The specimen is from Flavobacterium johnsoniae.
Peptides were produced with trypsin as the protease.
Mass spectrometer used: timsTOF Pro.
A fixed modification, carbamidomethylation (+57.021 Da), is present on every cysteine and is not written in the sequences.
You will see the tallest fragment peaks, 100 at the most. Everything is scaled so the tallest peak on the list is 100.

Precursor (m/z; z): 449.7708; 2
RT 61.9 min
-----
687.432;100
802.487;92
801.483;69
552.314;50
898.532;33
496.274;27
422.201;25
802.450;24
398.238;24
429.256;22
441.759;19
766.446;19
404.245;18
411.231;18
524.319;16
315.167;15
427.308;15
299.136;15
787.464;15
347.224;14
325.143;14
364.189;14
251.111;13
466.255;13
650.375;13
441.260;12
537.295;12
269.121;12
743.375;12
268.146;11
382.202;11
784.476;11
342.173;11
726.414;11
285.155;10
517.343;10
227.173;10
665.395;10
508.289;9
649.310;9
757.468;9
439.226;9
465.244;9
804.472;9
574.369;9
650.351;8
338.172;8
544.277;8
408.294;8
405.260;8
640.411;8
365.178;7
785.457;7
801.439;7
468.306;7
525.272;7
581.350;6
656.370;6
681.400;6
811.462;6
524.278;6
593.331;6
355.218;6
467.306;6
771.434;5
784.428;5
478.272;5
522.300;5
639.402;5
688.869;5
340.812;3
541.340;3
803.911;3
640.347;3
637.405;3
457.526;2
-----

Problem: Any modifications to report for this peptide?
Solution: No, none to report.

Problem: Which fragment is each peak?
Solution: {"b3-18": 251.111, "b3": 269.121, "y3": 347.224, "b4-18": 364.189, "b4-17": 365.178, "b4": 382.202, "NGLL internal": 398.238, "y4": 404.245, "precursor-17^2+": 441.260, "b5-17": 478.272, "y5": 517.343, "b6": 552.314, "b7": 665.395, "y7": 687.432, "y8": 801.483}

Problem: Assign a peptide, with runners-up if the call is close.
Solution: PNGLLGISK
Confidence: near certain

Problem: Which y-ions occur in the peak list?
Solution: y3, y4, y5, y7 and y8.

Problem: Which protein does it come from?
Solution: DUF3570 domain-containing protein (SAMN05444388_12510, A0A1M5W928), residues 355 to 363.

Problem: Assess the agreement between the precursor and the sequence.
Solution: Against the calculated m/z of 449.7715, the error is -1.5 ppm.